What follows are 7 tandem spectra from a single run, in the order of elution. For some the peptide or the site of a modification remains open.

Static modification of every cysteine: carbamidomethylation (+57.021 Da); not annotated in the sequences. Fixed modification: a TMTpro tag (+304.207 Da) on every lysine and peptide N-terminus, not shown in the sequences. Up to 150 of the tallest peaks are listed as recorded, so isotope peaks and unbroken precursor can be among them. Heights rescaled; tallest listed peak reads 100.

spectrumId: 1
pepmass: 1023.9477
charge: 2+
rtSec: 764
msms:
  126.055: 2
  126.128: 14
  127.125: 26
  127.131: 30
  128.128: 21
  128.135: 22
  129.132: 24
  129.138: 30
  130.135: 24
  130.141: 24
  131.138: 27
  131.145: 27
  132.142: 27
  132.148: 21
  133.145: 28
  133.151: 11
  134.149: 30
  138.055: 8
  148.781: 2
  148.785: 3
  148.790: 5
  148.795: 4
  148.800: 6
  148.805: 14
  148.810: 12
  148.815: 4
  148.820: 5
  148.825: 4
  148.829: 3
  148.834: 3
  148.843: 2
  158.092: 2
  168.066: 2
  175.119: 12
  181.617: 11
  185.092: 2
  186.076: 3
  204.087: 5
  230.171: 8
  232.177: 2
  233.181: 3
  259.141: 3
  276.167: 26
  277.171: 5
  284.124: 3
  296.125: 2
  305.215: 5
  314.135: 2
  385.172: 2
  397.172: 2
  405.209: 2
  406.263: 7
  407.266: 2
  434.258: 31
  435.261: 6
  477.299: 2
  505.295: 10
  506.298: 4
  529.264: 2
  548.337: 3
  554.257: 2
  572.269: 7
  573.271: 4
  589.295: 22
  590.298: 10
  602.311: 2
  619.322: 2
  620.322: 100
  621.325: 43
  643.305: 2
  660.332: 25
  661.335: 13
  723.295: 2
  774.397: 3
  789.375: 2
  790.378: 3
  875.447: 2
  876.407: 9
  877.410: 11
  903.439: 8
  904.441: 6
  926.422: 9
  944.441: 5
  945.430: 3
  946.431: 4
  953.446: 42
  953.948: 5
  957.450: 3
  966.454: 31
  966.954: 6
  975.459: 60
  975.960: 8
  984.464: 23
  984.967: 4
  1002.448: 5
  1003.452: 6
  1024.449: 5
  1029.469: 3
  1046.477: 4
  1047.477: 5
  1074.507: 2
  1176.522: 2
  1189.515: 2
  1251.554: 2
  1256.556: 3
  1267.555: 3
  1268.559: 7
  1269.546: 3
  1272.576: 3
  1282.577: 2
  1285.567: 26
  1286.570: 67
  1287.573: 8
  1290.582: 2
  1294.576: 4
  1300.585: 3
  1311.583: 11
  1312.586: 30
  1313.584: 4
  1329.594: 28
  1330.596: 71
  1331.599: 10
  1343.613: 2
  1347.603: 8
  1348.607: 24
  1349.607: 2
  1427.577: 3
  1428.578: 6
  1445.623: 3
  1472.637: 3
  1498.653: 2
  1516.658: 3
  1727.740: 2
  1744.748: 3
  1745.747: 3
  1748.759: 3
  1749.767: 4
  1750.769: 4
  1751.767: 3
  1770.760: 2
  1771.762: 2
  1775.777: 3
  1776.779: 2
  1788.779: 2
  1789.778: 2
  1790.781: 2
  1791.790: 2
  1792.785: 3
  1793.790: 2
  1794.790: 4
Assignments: reporter ion 126.128, reporter ion 127.125, reporter ion 127.131, reporter ion 128.128, reporter ion 128.135, reporter ion 129.132, reporter ion 129.138, reporter ion 130.135, reporter ion 130.141, reporter ion 131.138, reporter ion 131.145, reporter ion 132.142, reporter ion 132.148, reporter ion 133.145, reporter ion 133.151, reporter ion 134.149, y1-NH3 158.092, y1 175.119, y2-NH3 259.141, y2 276.167, y2 13C 277.171, int. ADP 284.124, int. PSE-H2O 296.125, whole tag 305.215, int. PSE 314.135, int. PGET 385.172, y3 405.209, a1 406.263, a1 13C 407.266, b1 434.258, b1 13C 435.261, a2 477.299, b2 505.295, b2 13C 506.298, y5-NH3 572.269, y5-NH3 13C 573.271, y5 589.295, y5 13C 590.298, b3-H2O 602.311, b3 620.322, b3 13C 621.325, y6-NH3 643.305, y6 660.332, y6 13C 661.335, b5 774.397, y7 789.375, a6 875.447, y8 876.407, b6 903.439, b6 13C 904.441, y9-H3PO4 945.430, y10-H3PO4 1046.477, y10-H3PO4 13C 1047.477, y13-H3PO4 1329.594, y13 1427.577
Candidates, best first: {"EADPGETS(+79.97)SEAPSETR": "75%", "EADPGET(+79.97)SSEAPSETR": "20%"}

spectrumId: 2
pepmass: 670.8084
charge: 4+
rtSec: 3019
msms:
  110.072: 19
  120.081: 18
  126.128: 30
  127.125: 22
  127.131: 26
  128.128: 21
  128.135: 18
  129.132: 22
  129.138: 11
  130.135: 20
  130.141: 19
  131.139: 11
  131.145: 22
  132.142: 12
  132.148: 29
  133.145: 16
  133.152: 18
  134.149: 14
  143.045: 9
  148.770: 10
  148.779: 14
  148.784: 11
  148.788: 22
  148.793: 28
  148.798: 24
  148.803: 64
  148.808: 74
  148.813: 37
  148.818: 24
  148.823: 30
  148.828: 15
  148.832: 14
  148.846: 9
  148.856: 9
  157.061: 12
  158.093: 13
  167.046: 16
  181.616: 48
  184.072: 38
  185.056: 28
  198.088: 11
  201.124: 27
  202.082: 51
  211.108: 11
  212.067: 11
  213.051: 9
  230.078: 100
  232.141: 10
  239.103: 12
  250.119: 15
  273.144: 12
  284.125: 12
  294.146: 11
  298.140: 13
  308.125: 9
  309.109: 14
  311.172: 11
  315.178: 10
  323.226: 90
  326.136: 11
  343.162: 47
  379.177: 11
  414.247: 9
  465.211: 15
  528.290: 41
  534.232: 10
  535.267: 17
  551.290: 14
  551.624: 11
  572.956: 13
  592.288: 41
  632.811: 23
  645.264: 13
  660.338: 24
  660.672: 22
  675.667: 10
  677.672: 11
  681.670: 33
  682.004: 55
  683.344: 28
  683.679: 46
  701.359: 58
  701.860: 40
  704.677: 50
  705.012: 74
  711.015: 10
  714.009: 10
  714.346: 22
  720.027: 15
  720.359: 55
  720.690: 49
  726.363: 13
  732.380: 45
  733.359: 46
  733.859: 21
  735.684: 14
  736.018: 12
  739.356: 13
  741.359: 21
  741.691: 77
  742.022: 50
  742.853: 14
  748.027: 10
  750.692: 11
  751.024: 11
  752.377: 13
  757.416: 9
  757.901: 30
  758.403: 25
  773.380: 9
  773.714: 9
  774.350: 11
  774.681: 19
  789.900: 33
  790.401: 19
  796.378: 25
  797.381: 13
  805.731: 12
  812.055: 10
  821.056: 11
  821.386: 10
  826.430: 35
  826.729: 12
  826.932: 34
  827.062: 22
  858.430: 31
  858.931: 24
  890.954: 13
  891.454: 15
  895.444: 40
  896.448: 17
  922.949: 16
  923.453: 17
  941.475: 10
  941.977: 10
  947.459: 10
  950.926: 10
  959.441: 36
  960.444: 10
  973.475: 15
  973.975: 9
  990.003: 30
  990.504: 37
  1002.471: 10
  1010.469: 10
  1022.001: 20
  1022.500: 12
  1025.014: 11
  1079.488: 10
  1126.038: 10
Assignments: immonium H 110.072, immonium F 120.081, reporter ion 126.128, reporter ion 127.125, reporter ion 127.131, reporter ion 128.128, reporter ion 128.135, reporter ion 129.132, reporter ion 129.138, reporter ion 130.135, reporter ion 130.141, reporter ion 131.139, reporter ion 131.145, reporter ion 132.142, reporter ion 132.148, reporter ion 133.145, reporter ion 133.152, reporter ion 134.149, y1-NH3 158.093, y2 232.141, y3-CH4SO 315.178, y3 379.177, y4-CH4SO 414.247, y6-CH4SO 528.290, y5 535.267, y6 592.288, y8-CH4SO 732.380, y7 739.356, b4-H2O 757.416, y8 796.378, y8 13C 797.381, y9-CH4SO 895.444, y9-CH4SO 13C 896.448, y9 959.441, y9 13C 960.444, y10-CH4SO 1010.469
Candidates, best first: {"NDLQS(+79.97)PTEHISDYGFGGVM(+15.99)GR": "85%", "something else": "15%"}
Mods: phosphorylation on S5 and oxidation on M19 | Formula: C105[13C]7H172N29[15N]2O41PS | Organism: Mus musculus

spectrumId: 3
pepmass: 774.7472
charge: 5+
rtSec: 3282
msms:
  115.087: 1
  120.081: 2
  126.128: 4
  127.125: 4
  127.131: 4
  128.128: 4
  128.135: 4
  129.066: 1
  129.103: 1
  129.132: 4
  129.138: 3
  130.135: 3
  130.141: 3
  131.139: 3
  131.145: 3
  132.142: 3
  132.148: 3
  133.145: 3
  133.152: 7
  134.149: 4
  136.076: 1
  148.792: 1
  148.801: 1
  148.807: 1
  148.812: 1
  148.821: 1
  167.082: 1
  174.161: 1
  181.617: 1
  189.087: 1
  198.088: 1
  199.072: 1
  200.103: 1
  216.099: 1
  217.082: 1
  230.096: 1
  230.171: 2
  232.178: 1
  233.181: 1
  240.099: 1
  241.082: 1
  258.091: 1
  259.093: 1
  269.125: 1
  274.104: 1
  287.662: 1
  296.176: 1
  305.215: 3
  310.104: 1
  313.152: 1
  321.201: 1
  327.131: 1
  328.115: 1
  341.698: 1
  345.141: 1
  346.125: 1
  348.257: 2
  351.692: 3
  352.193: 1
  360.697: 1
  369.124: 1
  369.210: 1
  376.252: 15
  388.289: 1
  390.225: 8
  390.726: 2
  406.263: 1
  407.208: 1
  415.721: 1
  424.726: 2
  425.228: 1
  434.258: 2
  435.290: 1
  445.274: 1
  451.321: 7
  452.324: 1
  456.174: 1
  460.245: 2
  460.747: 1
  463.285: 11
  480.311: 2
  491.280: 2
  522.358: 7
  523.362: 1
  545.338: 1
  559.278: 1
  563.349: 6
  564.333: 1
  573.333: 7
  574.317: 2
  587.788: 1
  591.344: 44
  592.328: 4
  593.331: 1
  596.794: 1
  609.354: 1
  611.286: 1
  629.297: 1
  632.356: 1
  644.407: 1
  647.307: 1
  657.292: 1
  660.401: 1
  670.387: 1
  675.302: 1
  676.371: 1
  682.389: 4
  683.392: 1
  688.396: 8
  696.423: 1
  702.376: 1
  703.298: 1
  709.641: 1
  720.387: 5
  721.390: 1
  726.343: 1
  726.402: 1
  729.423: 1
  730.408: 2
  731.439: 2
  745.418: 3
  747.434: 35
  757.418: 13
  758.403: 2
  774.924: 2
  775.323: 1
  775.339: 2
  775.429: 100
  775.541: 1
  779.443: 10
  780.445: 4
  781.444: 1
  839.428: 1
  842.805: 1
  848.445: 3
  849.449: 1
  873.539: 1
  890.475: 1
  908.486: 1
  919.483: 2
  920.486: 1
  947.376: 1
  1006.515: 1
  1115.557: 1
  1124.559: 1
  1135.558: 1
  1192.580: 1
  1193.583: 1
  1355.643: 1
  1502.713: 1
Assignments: immonium F 120.081, reporter ion 126.128, reporter ion 127.125, reporter ion 127.131, reporter ion 128.128, reporter ion 128.135, reporter ion 129.132, reporter ion 129.138, reporter ion 130.135, reporter ion 130.141, reporter ion 131.139, reporter ion 131.145, reporter ion 132.142, reporter ion 132.148, reporter ion 133.145, reporter ion 133.152, reporter ion 134.149, immonium Y 136.076, int. SEG 274.104, whole tag 305.215, int. SQE-H2O 327.131, int. SEE-H2O 328.115, y3^2 341.698, int. SQE 345.141, int. SEE 346.125, y4^2 390.225, y4^2 13C 390.726, a1 406.263, b1 434.258, y1 451.321, y1 13C 452.324, a2 463.285, b2 491.280, y2 522.358, y2 13C 523.362, a3 564.333, b3-H2O 574.317, b3 592.328, b3 13C 593.331, y3 682.389, y3 13C 683.392, b4-H2O 702.376, b4 720.387, b4 13C 721.390, y4 779.443, y4 13C 780.445, y4 13C2 781.444, b5 848.445, b5 13C 849.449, y5-H2O 890.475, y5 908.486, b6 919.483, b6 13C 920.486, b7 1006.515, y7 1124.559, b8 1135.558, b9 1192.580, b9 13C 1193.583, b10 1355.643, b11 1502.713
Candidates, best first: {"EGTQQASEGYFS(+79.97)QSQEEEFAQSEEPCAK": "50%", "EGTQQASEGYFSQS(+79.97)QEEEFAQSEEPCAK": "45%"}
Organism: Mus musculus

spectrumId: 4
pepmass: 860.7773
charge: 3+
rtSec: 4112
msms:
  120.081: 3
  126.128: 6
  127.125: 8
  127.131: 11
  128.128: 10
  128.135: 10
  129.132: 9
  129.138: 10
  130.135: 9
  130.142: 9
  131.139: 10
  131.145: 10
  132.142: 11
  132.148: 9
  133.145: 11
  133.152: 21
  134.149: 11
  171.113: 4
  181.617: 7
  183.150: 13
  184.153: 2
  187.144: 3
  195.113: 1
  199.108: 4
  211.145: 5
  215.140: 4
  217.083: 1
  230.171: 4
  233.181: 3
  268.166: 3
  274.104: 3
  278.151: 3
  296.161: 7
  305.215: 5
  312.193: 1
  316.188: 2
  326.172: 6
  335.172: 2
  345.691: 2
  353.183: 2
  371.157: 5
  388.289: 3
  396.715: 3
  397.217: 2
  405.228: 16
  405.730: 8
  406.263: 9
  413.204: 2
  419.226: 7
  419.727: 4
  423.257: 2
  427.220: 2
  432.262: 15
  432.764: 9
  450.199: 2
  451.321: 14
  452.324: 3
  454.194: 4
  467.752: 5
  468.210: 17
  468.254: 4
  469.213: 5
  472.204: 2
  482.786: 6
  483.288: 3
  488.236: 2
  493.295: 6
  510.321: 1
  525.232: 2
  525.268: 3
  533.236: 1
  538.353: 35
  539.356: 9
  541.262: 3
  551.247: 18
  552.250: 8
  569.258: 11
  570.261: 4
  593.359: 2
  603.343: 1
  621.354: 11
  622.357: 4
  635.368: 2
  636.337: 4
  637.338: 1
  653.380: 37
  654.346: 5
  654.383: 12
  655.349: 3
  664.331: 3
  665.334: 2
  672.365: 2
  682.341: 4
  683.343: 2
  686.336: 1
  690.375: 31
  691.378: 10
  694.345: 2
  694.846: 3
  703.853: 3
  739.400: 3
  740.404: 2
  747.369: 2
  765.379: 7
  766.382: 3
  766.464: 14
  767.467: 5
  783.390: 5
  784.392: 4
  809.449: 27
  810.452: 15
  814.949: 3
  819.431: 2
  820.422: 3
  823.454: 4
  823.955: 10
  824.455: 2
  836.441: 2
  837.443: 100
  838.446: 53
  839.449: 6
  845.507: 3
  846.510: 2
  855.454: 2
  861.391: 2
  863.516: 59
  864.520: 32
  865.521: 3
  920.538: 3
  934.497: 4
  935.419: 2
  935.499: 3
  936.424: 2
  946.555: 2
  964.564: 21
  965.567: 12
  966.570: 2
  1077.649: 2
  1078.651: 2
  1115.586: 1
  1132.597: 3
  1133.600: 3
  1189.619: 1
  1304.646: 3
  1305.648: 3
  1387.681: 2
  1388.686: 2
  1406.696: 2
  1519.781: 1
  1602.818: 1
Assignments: immonium F 120.081, reporter ion 126.128, reporter ion 127.125, reporter ion 127.131, reporter ion 128.128, reporter ion 128.135, reporter ion 129.132, reporter ion 129.138, reporter ion 130.135, reporter ion 130.142, reporter ion 131.139, reporter ion 131.145, reporter ion 132.142, reporter ion 132.148, reporter ion 133.145, reporter ion 133.152, reporter ion 134.149, int. PT-CO 171.113, int. PL-CO 183.150, int. PL-CO 13C 184.153, int. TI-CO 187.144, int. PP 195.113, int. PT 199.108, int. PL 211.145, int. TI 215.140, int. DT 217.083, int. TGD 274.104, int. PPT-H2O 278.151, int. PPT 296.161, whole tag 305.215, int. ITP 312.193, int. TIT 316.188, int. PLD 326.172, int. PPTG 353.183, int. PTGD 371.157, b1 406.263, int. PLDS 413.204, y5-H2O^2 423.257, int. TPLD 427.220, y5^2 432.262, y5^2 13C 432.764, y1 451.321, y1 13C 452.324, int. PPTGD 468.210, int. PPTGD 13C 469.213, int. PTGDT 472.204, y6^2 482.786, y6^2 13C 483.288, b2 493.295, y2 538.353, y2 13C 539.356, int. PPTGDT 569.258, int. PPTGDT 13C 570.261, a3 593.359, b3-H2O 603.343, b3 621.354, b3 13C 622.357, y3-H2O 635.368, y3 653.380, y3 13C 654.383, b4-H3PO4 690.375, b4-H3PO4 13C 691.378, y4 766.464, y4 13C 767.467, y13^2 823.454, b5-H3PO4 837.443, b5-H3PO4 13C 838.446, b5-H3PO4 13C2 839.449, y5-H2O 845.507, y5-H2O 13C 846.510, y5 863.516, y5 13C 864.520, y5 13C2 865.521, b6-H3PO4 934.497, b5 935.419, b6-H3PO4 13C 935.499, b5 13C 936.424, y6-H2O 946.555, y6 964.564, y6 13C 965.567, y6 13C2 966.570, y7 1077.649, y7 13C 1078.651, b8-H3PO4 1132.597, b8-H3PO4 13C 1133.600, b9-H3PO4 1189.619, b10-H3PO4 1304.646, b10-H3PO4 13C 1305.648
Candidates, best first: {"TSQS(+79.97)FPPTGDTITPLDSK": "99%"}
Mods: phosphorylation on S4 | Formula: C98[13C]14H181N22[15N]4O40P | Organism: Mus musculus

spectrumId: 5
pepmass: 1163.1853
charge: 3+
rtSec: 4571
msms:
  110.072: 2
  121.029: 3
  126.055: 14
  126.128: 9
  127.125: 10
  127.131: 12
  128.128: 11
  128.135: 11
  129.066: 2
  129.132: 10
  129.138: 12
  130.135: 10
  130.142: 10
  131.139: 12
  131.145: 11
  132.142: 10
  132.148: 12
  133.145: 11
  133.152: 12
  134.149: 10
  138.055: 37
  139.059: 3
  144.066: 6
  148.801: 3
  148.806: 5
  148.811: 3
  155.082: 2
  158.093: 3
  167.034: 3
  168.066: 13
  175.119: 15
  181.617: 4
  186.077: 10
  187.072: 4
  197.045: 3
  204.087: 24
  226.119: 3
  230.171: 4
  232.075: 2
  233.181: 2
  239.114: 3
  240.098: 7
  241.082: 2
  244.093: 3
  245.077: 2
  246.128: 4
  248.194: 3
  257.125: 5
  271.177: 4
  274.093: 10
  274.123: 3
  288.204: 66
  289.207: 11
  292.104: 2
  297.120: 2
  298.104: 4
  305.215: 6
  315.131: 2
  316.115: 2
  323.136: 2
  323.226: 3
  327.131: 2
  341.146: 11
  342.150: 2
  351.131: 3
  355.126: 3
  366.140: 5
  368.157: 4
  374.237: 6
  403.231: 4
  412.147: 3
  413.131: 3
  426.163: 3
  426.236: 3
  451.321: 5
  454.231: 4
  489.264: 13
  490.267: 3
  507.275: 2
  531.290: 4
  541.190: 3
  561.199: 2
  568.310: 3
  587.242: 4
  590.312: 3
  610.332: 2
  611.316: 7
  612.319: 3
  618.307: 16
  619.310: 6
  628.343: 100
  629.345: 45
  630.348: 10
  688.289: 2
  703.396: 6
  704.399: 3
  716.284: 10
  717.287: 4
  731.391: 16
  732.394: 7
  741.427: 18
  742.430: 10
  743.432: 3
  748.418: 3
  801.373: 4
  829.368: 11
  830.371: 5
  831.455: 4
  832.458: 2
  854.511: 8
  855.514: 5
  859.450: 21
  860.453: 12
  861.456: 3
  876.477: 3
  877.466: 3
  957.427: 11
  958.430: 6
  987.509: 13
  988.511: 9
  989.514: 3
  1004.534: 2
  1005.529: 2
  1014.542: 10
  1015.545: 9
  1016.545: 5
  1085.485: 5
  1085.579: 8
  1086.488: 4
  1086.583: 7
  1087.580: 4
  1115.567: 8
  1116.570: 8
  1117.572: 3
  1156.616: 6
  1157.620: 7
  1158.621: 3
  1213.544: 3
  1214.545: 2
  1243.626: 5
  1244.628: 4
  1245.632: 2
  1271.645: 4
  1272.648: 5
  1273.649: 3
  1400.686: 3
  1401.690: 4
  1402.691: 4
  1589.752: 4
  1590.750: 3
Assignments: reporter ion 126.128, reporter ion 127.125, reporter ion 127.131, reporter ion 128.128, reporter ion 128.135, int. GA 129.066, reporter ion 129.132, reporter ion 129.138, reporter ion 130.135, reporter ion 130.142, reporter ion 131.139, reporter ion 131.145, reporter ion 132.142, reporter ion 132.148, reporter ion 133.145, reporter ion 133.152, reporter ion 134.149, int. PG 155.082, y1-NH3 158.093, y1 175.119, int. GE 187.072, int. PGA 226.119, int. AC 232.075, int. DGA 244.093, int. DE 245.077, int. CL-CO 246.128, int. QQ 257.125, y2-NH3 271.177, int. CL 274.123, y2 288.204, y2 13C 289.207, int. QGE-H2O 297.120, int. GEE-H2O 298.104, whole tag 305.215, int. QGE 315.131, int. GEE 316.115, int. PGAD 341.146, int. PGAD 13C 342.150, y3 403.231, int. PGADL 454.231, b2-H3PO4 489.264, b2-H3PO4 13C 490.267, y5 531.290, b2 587.242, y6-H2O 610.332, y6-NH3 611.316, y6-NH3 13C 612.319, b3-H3PO4 618.307, b3-H3PO4 13C 619.310, y6 628.343, y6 13C 629.345, y6 13C2 630.348, a3 688.289, b3 716.284, b3 13C 717.287, b4-H3PO4 731.391, b4-H3PO4 13C 732.394, y7 741.427, y7 13C 742.430, y7 13C2 743.432, a4 801.373, b4 829.368, b4 13C 830.371, y8 854.511, y8 13C 855.514, b5-H3PO4 859.450, b5-H3PO4 13C 860.453, b5-H3PO4 13C2 861.456, b5 957.427, b5 13C 958.430, b6-H3PO4 987.509, b6-H3PO4 13C 988.511, b6-H3PO4 13C2 989.514, y9 1014.542, y9 13C 1015.545, y9 13C2 1016.545, b6 1085.485, y10 1085.579, b6 13C 1086.488, y10 13C 1086.583, y10 13C2 1087.580, b7-H3PO4 1115.567, b7-H3PO4 13C 1116.570, b7-H3PO4 13C2 1117.572, y11 1156.616, y11 13C 1157.620, y11 13C2 1158.621, b7 1213.544, b7 13C 1214.545, b8-H3PO4 1243.626, b8-H3PO4 13C 1244.628, b8-H3PO4 13C2 1245.632, y12 1271.645, y12 13C 1272.648, y12 13C2 1273.649, y13 1400.686, y13 13C 1401.690, y13 13C2 1402.691
Candidates, best first: {"S(+79.97)DELQQQQGEEDGAGMEDAACLLPGADLR": "99%"}
Mods: phosphorylation on S1 | Formula: C132[13C]7H225N38[15N]2O58PS2 | Organism: Mus musculus

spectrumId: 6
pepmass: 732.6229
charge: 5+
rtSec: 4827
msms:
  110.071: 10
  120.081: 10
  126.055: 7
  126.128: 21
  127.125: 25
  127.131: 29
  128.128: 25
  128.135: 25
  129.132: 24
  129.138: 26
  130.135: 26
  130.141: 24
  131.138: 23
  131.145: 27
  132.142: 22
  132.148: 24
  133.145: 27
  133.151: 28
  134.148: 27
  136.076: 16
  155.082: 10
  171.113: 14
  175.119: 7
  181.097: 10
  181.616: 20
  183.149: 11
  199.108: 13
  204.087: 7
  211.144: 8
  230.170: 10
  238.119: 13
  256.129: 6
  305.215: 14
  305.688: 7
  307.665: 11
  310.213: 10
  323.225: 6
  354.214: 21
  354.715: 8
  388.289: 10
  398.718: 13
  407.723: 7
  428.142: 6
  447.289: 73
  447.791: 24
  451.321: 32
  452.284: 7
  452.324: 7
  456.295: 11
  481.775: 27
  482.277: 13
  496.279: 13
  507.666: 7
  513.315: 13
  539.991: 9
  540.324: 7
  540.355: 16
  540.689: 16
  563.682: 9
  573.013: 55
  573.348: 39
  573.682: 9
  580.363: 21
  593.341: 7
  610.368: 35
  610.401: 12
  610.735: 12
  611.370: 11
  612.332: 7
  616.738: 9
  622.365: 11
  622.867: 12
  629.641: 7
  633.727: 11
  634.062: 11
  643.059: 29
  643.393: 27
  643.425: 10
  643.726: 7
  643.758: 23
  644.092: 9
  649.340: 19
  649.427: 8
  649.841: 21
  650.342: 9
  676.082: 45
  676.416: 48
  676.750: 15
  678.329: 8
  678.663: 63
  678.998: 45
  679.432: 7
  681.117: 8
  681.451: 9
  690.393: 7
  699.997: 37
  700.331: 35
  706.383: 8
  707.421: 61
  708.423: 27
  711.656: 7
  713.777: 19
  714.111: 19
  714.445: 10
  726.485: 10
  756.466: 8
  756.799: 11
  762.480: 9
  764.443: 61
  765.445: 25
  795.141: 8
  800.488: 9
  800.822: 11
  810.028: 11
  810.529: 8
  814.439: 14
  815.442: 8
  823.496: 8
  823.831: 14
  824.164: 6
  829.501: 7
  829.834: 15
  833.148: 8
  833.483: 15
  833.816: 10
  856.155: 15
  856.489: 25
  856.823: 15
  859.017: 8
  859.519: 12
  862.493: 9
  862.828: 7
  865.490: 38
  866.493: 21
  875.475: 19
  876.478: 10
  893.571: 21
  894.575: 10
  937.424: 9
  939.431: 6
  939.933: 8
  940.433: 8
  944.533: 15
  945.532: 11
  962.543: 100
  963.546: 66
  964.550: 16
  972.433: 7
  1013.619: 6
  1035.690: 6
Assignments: reporter ion 126.128, reporter ion 127.125, reporter ion 127.131, reporter ion 128.128, reporter ion 128.135, reporter ion 129.132, reporter ion 129.138, reporter ion 130.135, reporter ion 130.141, reporter ion 131.138, reporter ion 131.145, reporter ion 132.142, reporter ion 132.148, reporter ion 133.145, reporter ion 133.151, reporter ion 134.148, int. GP 155.082, int. PT-CO 171.113, y1 175.119, int. PT-H2O 181.097, int. PI-CO 183.149, int. PT 199.108, int. PI 211.144, int. PTG-H2O 238.119, int. PTG 256.129, whole tag 305.215, y5^2 305.688, int. VPI 310.213, y6^2 354.214, y6^2 13C 354.715, b3-H3PO4^2 447.289, b3-H3PO4^2 13C 447.791, y9^2 481.775, y9^2 13C 482.277, b3^2 496.279, y4 513.315, b6^3 539.991, b6^3 13C 540.324, b7^3 573.013, b7^3 13C 573.348, b7^3 13C2 573.682, y5 610.368, y5 13C 611.370, b9^3 643.059, b9^3 13C 643.393, b9^3 13C2 643.726, b10^3 676.082, b10^3 13C 676.416, b10^3 13C2 676.750, y6-NH3 690.393, y6 707.421, y6 13C 708.423, b11^3 713.777, b11^3 13C 714.111, b11^3 13C2 714.445, int. PPKV 726.485, b12^3 756.466, b12^3 13C 756.799, y7 764.443, y7 13C 765.445, b7-H3PO4^2 810.028, b7-H3PO4^2 13C 810.529, b14^3 833.148, b14^3 13C 833.483, b14^3 13C2 833.816, b7^2 859.017, b7^2 13C 859.519, y8 865.490, y8 13C 866.493, b3-H3PO4 893.571, b3-H3PO4 13C 894.575, y9-H2O 944.533, y9-H2O 13C 945.532, y9 962.543, y9 13C 963.546, y9 13C2 964.550, b10^2 1013.619
Candidates, best first: {"SKS(+79.97)PPKVPIVIQDDSLPTGPPPQIR": "85%", "S(+79.97)KSPPKVPIVIQDDSLPTGPPPQIR": "15%"}
Mods: phosphorylation on S3 | Formula: C144[13C]21H276N35[15N]6O48P | Organism: Mus musculus

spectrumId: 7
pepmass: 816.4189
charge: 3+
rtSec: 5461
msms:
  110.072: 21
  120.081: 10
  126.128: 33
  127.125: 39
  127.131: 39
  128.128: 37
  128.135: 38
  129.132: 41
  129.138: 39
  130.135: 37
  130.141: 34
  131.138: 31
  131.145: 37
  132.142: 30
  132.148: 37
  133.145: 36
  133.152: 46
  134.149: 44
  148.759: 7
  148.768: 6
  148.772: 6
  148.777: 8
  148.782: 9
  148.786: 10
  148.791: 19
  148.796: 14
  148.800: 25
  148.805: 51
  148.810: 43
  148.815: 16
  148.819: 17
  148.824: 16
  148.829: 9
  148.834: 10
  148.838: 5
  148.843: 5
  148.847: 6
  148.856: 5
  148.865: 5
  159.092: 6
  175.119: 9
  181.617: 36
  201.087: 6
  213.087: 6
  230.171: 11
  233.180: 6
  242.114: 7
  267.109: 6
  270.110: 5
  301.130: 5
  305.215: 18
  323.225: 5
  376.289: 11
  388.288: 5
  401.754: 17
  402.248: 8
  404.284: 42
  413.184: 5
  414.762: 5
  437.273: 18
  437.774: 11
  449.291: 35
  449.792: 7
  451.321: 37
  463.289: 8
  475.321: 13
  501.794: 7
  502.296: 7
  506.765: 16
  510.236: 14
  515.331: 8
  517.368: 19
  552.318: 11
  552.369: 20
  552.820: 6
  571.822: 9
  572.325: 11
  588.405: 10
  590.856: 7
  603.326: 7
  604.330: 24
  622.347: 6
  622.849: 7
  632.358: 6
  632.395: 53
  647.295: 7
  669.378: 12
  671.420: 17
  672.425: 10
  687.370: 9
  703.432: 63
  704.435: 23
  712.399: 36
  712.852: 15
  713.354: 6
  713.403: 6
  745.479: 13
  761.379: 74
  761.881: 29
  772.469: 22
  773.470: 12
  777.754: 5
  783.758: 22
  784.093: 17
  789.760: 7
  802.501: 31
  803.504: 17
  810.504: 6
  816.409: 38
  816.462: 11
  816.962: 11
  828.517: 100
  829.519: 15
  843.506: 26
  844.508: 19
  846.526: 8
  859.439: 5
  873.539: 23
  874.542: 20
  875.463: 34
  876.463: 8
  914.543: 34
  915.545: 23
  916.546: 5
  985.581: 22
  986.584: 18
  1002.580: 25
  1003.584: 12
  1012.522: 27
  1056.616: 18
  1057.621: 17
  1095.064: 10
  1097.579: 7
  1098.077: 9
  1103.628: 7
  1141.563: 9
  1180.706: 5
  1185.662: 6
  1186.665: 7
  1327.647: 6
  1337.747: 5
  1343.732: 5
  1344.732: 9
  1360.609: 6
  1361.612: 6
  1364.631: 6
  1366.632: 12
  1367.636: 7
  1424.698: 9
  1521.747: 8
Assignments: immonium H 110.072, reporter ion 126.128, reporter ion 127.125, reporter ion 127.131, reporter ion 128.128, reporter ion 128.135, reporter ion 129.132, reporter ion 129.138, reporter ion 130.135, reporter ion 130.141, reporter ion 131.138, reporter ion 131.145, reporter ion 132.142, reporter ion 132.148, reporter ion 133.145, reporter ion 133.152, reporter ion 134.149, immonium W 159.092, whole tag 305.215, a1 376.289, b1 404.284, int. PWE 413.184, y1 451.321, y5^2 506.765, int. PPWE 510.236, b2 517.368, y2 552.369, b3 632.395, int. PPWEH 647.295, y3 712.399, y8^2 712.852, y8^2 13C 713.354, y3 13C 713.403, b4 745.479, y9^2 761.379, y9^2 13C 761.881, precursor-H3PO4^3 783.758, precursor-H3PO4^3 13C 784.093, b5-H3PO4 828.517, b5-H3PO4 13C 829.519, y11-H3PO4^2 859.439, y4 875.463, y4 13C 876.463, y5 1012.522, y6 1141.563, y7 1327.647, b9-H3PO4 1337.747, y8 1424.698, y9 1521.747
Candidates, best first: {"VIDLT(+79.97)PPWEHYCTK": "99%"}
Mods: phosphorylation on T5 | Formula: C97[13C]14H170N21[15N]4O32PS | Organism: Mus musculus

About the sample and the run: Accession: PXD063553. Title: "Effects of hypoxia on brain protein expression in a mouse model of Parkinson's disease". Organism of origin: Mus musculus. The study tests whether chronic continuous hypoxia (11% oxygen) prevents neurodegeneration in a mouse Parkinson's disease model made by intrastriatal injection of alpha-synuclein preformed fibrils, with alpha-synuclein monomer as the control. Substantia nigra proteomes and phosphoproteomes from four groups (monomer or fibril injection, each under normoxia or hypoxia) were quantified by TMTpro multiplexing. The sample: strain: C57BL/6J; material: substantia nigra; extract: phosphopeptide enrichment (Fe-NTA); method: TMTpro multiplex, Orbitrap LC-MS/MS; mixed conditions: alpha-synuclein monomer or preformed fibril injection, normoxia (21% oxygen) or hypoxia (11% oxygen). The sample was digested using trypsin. Fragmentation: HCD.